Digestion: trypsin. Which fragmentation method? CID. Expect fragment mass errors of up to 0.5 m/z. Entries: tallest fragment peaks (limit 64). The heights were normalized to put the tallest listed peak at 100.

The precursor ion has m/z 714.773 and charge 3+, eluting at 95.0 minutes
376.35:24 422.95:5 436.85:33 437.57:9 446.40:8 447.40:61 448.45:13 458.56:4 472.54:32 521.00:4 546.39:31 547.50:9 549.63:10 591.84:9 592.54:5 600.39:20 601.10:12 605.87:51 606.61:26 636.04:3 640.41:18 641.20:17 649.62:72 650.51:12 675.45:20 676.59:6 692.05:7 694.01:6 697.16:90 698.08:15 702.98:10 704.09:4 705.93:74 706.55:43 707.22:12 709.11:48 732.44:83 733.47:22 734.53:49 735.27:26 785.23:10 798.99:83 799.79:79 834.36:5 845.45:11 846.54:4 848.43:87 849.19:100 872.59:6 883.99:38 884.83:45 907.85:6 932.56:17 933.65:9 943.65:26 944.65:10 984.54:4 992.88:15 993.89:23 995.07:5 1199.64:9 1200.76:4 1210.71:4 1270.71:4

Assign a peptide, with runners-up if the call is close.
[+229.1629]-VK[+229.1629]GEAPGLSIGEVAK[+229.1629]
Probability: 99%

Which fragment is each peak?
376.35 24 y1
422.95 5 unknown
436.85 33 b4^2
437.57 9 unknown
446.40 8 unknown
447.40 61 y2
448.45 13 y2 13C
458.56 4 unknown
472.54 32 b5^2
521.00 4 b6^2
546.39 31 y3
547.50 9 y3 13C
549.63 10 b7^2
591.84 9 unknown
592.54 5 unknown
600.39 20 y10^2
601.10 12 unknown
605.87 51 b8^2
606.61 26 unknown
636.04 3 y11^2
640.41 18 b9-18^2
641.20 17 unknown
649.62 72 b9^2
650.51 12 unknown
675.45 20 y4
676.59 6 y4 13C
692.05 7 unknown
694.01 6 unknown
697.16 90 b10-18^2
698.08 15 unknown
702.98 10 unknown
704.09 4 unknown
705.93 74 b10^2
706.55 43 unknown
707.22 12 unknown
709.11 48 p-18^3
732.44 83 y5
733.47 22 y5 13C
734.53 49 b11^2
735.27 26 unknown
785.23 10 unknown
798.99 83 b12^2
799.79 79 unknown
834.36 5 unknown
845.45 11 y6
846.54 4 y6 13C
848.43 87 b13^2
849.19 100 unknown
872.59 6 b4
883.99 38 b14^2
884.83 45 unknown
907.85 6 y14^2
932.56 17 y7
933.65 9 y7 13C
943.65 26 b5
944.65 10 b5 13C
984.54 4 unknown
992.88 15 unknown
993.89 23 unknown
995.07 5 unknown
1199.64 9 y10
1200.76 4 y10 13C
1210.71 4 b8
1270.71 4 y11

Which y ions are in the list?
y1, y2, y3, y4, y5, y6, y7, y10, y11 and y14.

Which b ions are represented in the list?
b4, b5, b6, b7, b8, b9, b10, b11, b12, b13 and b14.

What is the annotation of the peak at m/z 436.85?
That peak, m/z 436.85, is b4^2: the first 4 residues (VKGE), charge 2+.

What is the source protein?
High mobility group-T protein-like (LOC115594324, A0A671YGC2), residues 112 to 126.